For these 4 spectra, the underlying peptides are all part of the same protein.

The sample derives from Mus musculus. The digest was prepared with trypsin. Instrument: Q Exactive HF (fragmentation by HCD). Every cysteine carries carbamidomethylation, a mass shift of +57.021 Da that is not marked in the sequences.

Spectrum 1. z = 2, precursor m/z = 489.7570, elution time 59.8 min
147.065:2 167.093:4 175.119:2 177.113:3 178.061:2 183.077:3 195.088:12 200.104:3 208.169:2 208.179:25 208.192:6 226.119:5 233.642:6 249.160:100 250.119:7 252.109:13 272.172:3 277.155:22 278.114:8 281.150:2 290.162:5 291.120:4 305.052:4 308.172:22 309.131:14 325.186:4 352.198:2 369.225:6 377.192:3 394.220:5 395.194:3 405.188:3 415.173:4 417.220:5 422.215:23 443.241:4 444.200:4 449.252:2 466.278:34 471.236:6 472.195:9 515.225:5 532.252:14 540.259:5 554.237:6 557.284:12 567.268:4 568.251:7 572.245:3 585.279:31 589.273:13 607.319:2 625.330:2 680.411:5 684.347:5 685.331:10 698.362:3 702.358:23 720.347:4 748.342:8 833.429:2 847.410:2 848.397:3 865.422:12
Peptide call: LYLGHNYV
Posterior probability: 99%
Fragment annotation: 167.093 (GH-CO internal); 195.088 (GH internal); 249.160 (a2); 250.119 (NY-CO internal); 252.109 (HN internal); 277.155 (b2); 278.114 (NY internal); 281.150 (y2); 308.172 (LGH internal); 309.131 (GHN internal); 395.194 (y3); 415.173 (HNY internal); 422.215 (b7-H2O++); 471.236 (YLGH internal); 472.195 (GHNY internal); 515.225 (y4-NH3); 532.252 (y4); 572.245 (y5-NH3); 589.273 (y5); 685.331 (y6-NH3); 698.362 (b6); 702.358 (y6); 848.397 (y7-NH3); 865.422 (y7)

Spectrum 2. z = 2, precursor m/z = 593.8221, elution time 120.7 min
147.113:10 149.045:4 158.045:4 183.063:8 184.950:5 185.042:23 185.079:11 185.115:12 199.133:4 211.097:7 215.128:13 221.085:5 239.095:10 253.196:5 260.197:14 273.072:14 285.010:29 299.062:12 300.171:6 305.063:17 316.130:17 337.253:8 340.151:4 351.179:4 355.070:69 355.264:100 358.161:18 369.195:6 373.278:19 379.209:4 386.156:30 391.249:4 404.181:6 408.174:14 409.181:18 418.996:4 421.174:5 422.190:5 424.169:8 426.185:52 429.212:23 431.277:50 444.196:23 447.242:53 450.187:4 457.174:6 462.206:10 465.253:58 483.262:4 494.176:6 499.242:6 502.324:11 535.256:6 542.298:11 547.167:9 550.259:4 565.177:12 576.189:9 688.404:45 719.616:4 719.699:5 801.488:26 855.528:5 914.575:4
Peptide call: (+27.99)-EDLIWEILK
Posterior probability: 90%
Fragment annotation: 147.113 (y1); 158.045 (b1); 260.197 (y2); 273.072 (b2); 358.161 (a3); 373.278 (y3); 386.156 (b3); 429.212 (IWE internal); 499.242 (b4); 502.324 (y4); 542.298 (LIWE internal); 688.404 (y5); 801.488 (y6); 914.575 (y7)

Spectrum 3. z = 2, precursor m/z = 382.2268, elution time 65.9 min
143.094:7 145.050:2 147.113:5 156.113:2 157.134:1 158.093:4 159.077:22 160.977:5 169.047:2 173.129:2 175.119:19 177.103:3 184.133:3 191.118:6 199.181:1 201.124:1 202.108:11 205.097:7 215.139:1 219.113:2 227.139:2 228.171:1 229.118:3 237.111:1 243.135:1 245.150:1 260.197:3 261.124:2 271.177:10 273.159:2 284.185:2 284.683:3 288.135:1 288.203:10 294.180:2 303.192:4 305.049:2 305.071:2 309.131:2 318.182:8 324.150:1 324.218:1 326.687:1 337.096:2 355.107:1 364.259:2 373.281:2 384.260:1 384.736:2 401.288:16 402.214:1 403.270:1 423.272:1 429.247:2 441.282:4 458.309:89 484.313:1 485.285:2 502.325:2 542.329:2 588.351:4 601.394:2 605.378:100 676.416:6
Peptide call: SAFGLLR
Posterior probability: 99%
Fragment annotation: 158.093 (y1-NH3); 159.077 (b2); 175.119 (y1); 177.103 (FG-CO internal); 191.118 (AF-CO internal); 205.097 (FG internal); 219.113 (AF internal); 271.177 (y2-NH3); 288.135 (b3-H2O); 288.203 (y2); 303.192 (y5++); 318.182 (FGL internal); 384.260 (y3-NH3); 401.288 (y3); 441.282 (y4-NH3); 458.309 (y4); 588.351 (y5-NH3); 605.378 (y5); 676.416 (y6)

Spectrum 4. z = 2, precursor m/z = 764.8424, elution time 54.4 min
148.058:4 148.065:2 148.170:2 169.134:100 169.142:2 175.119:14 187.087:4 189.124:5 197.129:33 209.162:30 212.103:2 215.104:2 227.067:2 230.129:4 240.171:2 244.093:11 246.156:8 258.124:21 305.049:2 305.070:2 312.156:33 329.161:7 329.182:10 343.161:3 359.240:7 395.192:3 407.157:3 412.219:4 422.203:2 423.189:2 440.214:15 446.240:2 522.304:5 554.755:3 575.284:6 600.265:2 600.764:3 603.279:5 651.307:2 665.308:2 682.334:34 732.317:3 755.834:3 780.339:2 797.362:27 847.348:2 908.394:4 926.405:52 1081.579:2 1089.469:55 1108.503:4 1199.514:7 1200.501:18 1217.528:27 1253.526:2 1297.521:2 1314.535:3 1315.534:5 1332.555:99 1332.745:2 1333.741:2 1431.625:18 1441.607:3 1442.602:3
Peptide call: PVDQYEDCYLAR
Posterior probability: 99%
Fragment annotation: 169.134 (a2); 175.119 (y1); 197.129 (b2); 215.104 (VD internal); 244.093 (DQ internal); 246.156 (y2); 312.156 (b3); 343.161 (VDQ internal); 359.240 (y3); 407.157 (DQY internal); 412.219 (a4); 422.203 (b4-H2O); 423.189 (b4-NH3); 440.214 (b4); 522.304 (y4); 575.284 (a5); 600.265 (y9-H2O++); 600.764 (y9-H2O++ M+1); 603.279 (b5); 665.308 (y5-NH3); 682.334 (y5); 732.317 (b6); 755.834 (precursor-H2O++); 780.339 (y6-NH3); 797.362 (y6); 847.348 (b7); 908.394 (y7-H2O); 926.405 (y7); 1089.469 (y8); 1199.514 (y9-H2O); 1200.501 (y9-NH3); 1217.528 (y9); 1314.535 (y10-H2O); 1315.534 (y10-NH3); 1332.555 (y10); 1431.625 (y11)

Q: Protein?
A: Serotransferrin (Tf, Q921I1).

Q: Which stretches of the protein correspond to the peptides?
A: PVDQYEDCYLAR (253-264), EDLIWEILK (279-287), SAFGLLR (317-323), LYLGHNYV (332-339).

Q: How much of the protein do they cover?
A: Coverage by residue: 36 of 697 (5%).